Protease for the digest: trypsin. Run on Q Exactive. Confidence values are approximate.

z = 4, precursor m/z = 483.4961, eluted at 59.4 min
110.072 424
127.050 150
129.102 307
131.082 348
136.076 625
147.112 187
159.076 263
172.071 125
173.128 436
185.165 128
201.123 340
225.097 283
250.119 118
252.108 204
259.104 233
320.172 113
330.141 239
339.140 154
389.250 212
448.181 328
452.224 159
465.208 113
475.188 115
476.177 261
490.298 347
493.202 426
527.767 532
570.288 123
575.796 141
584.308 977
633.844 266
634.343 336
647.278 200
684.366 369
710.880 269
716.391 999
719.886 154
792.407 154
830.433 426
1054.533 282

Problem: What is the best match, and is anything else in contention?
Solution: ASGNYATVISHNPETK(+114.04)K, 0.99

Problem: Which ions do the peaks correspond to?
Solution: 110.072 = immonium H, 129.102 = y1-H2O, 131.082 = a2, 136.076 = immonium Y, 147.112 = y1, 159.076 = b2, 172.071 = internal GN, 173.128 = internal TV-CO, 201.123 = internal TV, 225.097 = internal SH, 252.108 = internal HN, 259.104 = internal SGN, 330.141 = b4, 339.140 = internal SHN, 389.250 = y2, 452.224 = internal ISHN, 465.208 = a5, 475.188 = b5-H2O, 476.177 = b5-NH3, 490.298 = y3, 493.202 = b5, 527.767 = y8^2+, 570.288 = internal PETK(+114.04), 575.796 = y9-NH3^2+, 584.308 = y9^2+, 633.844 = y10^2+, 634.343 = y10^2+ 13C, 647.278 = b7-H2O, 684.366 = y11^2+, 710.880 = y12-H2O^2+, 716.391 = y5, 719.886 = y12^2+, 792.407 = y13-H2O^2+, 830.433 = y6, 1054.533 = y8

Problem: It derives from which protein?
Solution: Large ribosomal subunit protein uL2 (RPL8, P62917), residues 129 to 145.

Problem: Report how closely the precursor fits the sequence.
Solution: The error is +0.4 ppm, given a calculated m/z of 483.4959.

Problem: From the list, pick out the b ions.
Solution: b2, b4 and b5.

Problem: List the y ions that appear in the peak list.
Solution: y1, y2, y3, y5, y6, y8, y9, y10, y11 and y12.